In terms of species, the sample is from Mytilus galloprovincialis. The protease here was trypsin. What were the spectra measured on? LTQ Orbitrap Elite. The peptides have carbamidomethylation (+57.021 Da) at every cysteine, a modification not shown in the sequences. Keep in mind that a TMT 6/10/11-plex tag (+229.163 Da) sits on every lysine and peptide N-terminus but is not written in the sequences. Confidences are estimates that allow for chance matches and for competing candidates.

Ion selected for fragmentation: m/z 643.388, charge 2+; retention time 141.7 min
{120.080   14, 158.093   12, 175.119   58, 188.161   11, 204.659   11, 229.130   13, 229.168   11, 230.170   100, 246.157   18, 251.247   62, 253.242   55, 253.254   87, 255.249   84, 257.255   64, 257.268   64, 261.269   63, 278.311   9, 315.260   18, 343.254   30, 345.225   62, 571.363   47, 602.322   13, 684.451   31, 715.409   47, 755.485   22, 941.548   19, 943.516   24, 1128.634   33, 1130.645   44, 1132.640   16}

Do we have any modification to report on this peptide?
No modification to report.

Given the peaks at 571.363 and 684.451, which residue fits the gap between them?
The gap is 113.088, which matches leucine or isoleucine (L/I), residue mass 113.084.

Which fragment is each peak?
230.170 is tag ion, 345.225 is y3, 175.119 is y1, 571.363 is b3, 715.409 is y7, 684.451 is b4, 343.254 is b1, 943.516 is y9, 755.485 is b5, 941.548 is b7, 315.260 is a1, 246.157 is y2, 229.130 is y2-NH3, 602.322 is y6, 158.093 is y1-NH3

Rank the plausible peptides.
#1 LIDLAADVAR | 0.99

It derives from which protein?
ATP-binding cassette, subfamily D (ALD), member 4 (MGAL_10B005336, A0A8B6FWK3), residues 328 to 337 (other genes whose proteins hold it: 1).

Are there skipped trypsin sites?
Zero missed sites.